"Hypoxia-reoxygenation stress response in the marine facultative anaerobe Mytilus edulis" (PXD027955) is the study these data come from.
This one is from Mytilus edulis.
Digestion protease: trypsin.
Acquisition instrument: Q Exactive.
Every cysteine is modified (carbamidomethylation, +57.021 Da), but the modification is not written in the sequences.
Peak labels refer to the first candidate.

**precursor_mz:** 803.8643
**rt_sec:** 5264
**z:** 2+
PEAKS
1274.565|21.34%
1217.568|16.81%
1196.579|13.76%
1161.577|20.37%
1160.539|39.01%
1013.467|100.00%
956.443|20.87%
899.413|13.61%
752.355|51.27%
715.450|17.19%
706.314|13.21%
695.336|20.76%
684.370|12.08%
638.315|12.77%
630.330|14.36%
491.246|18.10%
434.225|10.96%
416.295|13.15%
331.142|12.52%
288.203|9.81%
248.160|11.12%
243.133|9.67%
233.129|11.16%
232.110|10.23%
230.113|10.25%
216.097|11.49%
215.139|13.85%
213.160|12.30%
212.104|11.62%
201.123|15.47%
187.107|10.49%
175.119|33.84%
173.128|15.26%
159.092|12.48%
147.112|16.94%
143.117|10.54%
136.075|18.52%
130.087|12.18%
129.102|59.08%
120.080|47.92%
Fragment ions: 147.112 y1+ +K, 248.160 y2+ +T, 434.225 y4+ +GE, 491.246 y5+ +G, 638.315 y6+ +F, 695.336 y7+ +G, 752.355 y8+ +G, 899.413 y9+ +F, 956.443 y10+ +G, 1013.467 y11+ +G, 1160.539 y12+ +F, 1217.568 y13+ +G, 1274.565 y14+ +G, 129.102 y1-H2O+, 130.087 y1-NH3+, 216.097 internal-TGG, 120.080 F immonium
Best hit: GSSTGGFGGFGGFGGETK
Chance of being right: 0.99
Also possible: none in contention
Molecular formula: C70H99N19O25 | Calculated monoisotopic mass: 1605.7059 Da | Matched intensity: 60% | Bond coverage: 13 of 17 | Source protein: CFAP44 (MEDL_50298, A0A8S3U6V3) | Protein positions: 989-1006 | Residues whose order the peaks leave open: G1-T4, G15-E16